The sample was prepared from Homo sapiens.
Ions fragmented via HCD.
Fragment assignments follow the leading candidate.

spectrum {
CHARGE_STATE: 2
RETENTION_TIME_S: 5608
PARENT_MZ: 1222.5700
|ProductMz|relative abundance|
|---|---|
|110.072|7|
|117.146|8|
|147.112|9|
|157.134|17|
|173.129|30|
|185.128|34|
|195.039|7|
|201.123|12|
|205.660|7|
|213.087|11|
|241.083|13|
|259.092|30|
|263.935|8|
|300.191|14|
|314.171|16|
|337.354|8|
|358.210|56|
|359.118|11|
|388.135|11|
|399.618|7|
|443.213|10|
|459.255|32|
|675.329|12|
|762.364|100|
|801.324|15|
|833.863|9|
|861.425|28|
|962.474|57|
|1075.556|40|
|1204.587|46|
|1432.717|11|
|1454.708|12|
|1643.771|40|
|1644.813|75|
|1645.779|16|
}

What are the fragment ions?
762.364 [y7+]; 962.474 [y9+]; 358.210 [y3+]; 1204.587 [y11+]; 1075.556 [y10+]; 185.128 [b2+]; 459.255 [y4+]; 173.129 [TV-CO internal]; 259.092 [EE internal]; 861.425 [y8+]; 157.134 [a2+]; 314.171 [b3+]; 801.324 [b8+]; 241.083 [EE-H2O internal]; 675.329 [y6+]; 201.123 [TV internal]; 359.118 [EGGD internal]; 388.135 [EEE internal]; 213.087 [DP internal]; 443.213 [b4+]; 147.112 [y1+]

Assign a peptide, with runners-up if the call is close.
AIEEEGGDPDNIELTVSTDTPNK
Conf.: high

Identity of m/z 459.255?
The peak at m/z 459.255 is assigned to y4+, which represents the last 4 residues (TPNK), charge 1+.

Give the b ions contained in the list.
b2, b3, b4 and b8.